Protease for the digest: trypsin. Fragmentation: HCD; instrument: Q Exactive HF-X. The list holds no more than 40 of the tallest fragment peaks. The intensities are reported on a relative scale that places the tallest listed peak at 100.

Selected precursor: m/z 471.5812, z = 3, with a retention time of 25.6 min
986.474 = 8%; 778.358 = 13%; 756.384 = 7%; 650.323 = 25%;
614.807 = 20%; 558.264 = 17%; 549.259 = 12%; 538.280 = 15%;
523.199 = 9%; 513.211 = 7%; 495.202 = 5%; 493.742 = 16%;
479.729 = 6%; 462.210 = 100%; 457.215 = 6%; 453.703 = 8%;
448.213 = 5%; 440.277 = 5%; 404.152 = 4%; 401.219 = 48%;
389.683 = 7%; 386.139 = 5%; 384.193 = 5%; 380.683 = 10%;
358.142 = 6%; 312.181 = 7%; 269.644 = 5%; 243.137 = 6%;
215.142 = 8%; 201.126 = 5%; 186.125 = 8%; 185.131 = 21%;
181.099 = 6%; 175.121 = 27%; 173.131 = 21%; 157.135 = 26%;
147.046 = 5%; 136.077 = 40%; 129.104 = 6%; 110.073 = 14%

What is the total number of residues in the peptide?
The peptide has 12 residues.

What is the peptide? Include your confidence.
1. IAIETESNDKHR (prob. 99%)

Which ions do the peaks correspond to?
- 175.121: y1
- 312.181: y2
- 440.277: y3
- 756.384: y6
- 986.474: y8
- 493.742: y8^2
- 558.264: y9^2
- 614.807: y10^2
- 650.323: y11^2
- 185.131: b2
- 538.280: y4-NH3
- 269.644: y4-NH3^2
- 549.259: y9-H2O^2
- 157.135: a2
- 110.073: Imm-H

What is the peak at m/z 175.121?
The signal at m/z 175.121 is annotated y1: the last residue (R), charge 1+.